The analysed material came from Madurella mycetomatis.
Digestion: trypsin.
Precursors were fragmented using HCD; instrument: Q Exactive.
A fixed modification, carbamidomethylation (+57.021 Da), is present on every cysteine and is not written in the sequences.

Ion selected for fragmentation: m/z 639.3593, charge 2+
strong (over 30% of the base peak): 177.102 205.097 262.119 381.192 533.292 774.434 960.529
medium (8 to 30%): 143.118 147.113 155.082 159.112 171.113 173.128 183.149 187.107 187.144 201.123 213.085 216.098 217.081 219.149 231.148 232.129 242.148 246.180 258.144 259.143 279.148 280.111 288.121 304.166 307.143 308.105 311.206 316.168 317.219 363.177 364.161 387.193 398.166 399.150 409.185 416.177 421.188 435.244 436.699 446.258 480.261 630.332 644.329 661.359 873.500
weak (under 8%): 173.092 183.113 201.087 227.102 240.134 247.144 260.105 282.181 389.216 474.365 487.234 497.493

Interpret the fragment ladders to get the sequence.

The precursor at m/z 639.3593, charge 2+, has a neutral mass of 1276.704 Da.

Here is the y series, read from the C-terminus and starting from water plus a proton (19.018):
y1 147.113: +128.095 = K
y2 246.180: +99.067 = V
y3 317.219: +71.039 = A
y4 446.258: +129.039 = E
y5 533.292: +87.034 = S
y6 661.359: +128.067 = Q
y7 774.434: +113.075 = L/I
y8 873.500: +99.066 = V
y9 960.529: +87.029 = S
How far from the last y ion to MH+? 317.18 = unidentified residues

Putting the steps together: (317.18 Da)SVLQSEAVK. This is not a full sequence. Each L may be isoleucine.

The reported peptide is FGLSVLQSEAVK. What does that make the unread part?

- FGL: calculated 317.174, observed 317.18
The peptide's calculated mass is 1276.703 Da.

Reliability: near certain
Identified fragments: 147.11 is y1 | 177.10 is a2 | 205.10 is b2 | 240.13 is GLS-H2O internal | 246.18 is y2 | 258.14 is GLS internal | 317.22 is y3 | 416.18 is QSEA internal | 446.26 is y4 | 533.29 is y5 | 644.33 is y6-NH3 | 661.36 is y6 | 774.43 is y7 | 873.50 is y8 | 960.53 is y9